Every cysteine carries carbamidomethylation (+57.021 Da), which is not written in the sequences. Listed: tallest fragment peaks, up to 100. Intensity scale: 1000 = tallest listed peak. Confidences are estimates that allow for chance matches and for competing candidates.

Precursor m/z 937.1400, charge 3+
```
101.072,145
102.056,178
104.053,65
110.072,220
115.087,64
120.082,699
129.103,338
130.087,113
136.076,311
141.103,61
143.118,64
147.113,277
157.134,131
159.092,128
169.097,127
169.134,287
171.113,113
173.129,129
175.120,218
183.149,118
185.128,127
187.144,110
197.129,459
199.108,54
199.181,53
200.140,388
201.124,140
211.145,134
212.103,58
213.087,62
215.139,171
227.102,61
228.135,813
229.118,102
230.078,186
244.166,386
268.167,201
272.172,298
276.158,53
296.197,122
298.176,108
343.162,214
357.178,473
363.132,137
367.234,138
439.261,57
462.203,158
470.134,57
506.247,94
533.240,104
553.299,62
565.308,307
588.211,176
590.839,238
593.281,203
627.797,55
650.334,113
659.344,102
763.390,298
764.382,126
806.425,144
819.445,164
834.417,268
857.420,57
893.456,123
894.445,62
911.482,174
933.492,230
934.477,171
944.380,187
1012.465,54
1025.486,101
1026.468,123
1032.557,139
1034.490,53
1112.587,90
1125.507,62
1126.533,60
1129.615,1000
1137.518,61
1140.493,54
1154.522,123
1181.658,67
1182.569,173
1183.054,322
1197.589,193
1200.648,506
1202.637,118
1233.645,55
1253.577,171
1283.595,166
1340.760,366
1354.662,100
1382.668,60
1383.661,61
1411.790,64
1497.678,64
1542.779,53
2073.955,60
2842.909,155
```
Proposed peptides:
1. NLEPCDNTPIIDNIAPVVAGISTEEK: 99%
Monoisotopic mass: 2808.3851 Da; Precursor error: +4.6 ppm; Share of listed intensity explained: 42%; Bonds covered: 14 of 25; Protein: Kinesin heavy chain isoform 5C (KIF5C, O60282); Location: 389-414; Taxon: Homo sapiens; Measured neutral mass: 2808.398 Da; Order not fixed by the main ion series: N1-L2, P4-T8, P9-I10, I11-I14, G20-I21, T23-E24
Peak annotations: 102.06 [immonium E]; 129.10 [y(1)-H2O]; 130.09 [y(1)-NH3]; 147.11 [y(1)]; 200.14 [a(2)]; 228.14 [b(2)]; 268.17 [int APV]; 276.16 [y(2)]; 296.20 [int PVV]; 343.16 [int IDN]; 357.18 [b(3)]; 367.23 [int APVV]; 506.25 [y(4)]; 553.30 [int PIIDN]; 565.31 [y(11)^2]; 588.21 [int PCDNT]; 593.28 [y(5)]; 763.39 [y(7)]; 819.45 [y(16)-H2O^2]; 834.42 [y(8)]; 933.49 [y(9)]; 944.38 [b(8)]; 1032.56 [y(10)]; 1112.59 [y(11)-NH3]; 1129.62 [y(11)]; 1154.52 [b(10)]; 1200.65 [y(12)]

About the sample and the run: The biological source of the sample is Homo sapiens. Proteolysis was carried out with trypsin. The fragmentation method was HCD.